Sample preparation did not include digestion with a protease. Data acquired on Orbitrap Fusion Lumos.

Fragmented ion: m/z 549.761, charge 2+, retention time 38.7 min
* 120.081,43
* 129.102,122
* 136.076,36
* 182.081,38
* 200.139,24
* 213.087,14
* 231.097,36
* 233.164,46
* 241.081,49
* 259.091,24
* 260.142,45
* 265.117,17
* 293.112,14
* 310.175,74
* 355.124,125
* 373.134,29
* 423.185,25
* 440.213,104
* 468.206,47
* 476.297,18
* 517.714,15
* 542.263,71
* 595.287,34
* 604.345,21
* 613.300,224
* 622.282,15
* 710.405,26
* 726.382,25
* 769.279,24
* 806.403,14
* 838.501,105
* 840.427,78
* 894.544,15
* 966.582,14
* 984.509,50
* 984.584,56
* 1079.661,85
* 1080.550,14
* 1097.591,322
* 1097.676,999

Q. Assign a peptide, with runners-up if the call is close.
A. EENIATMKY
How sure: 99%

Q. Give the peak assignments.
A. 136.076 is immonium Y, 182.081 is y1, 231.097 is a2, 241.081 is b2-H2O, 259.091 is b2, 310.175 is y2, 355.124 is b3-H2O, 373.134 is b3, 468.206 is b4-H2O, 542.263 is y4, 595.287 is y5-H2O, 613.300 is y5, 726.382 is y6, 840.427 is y7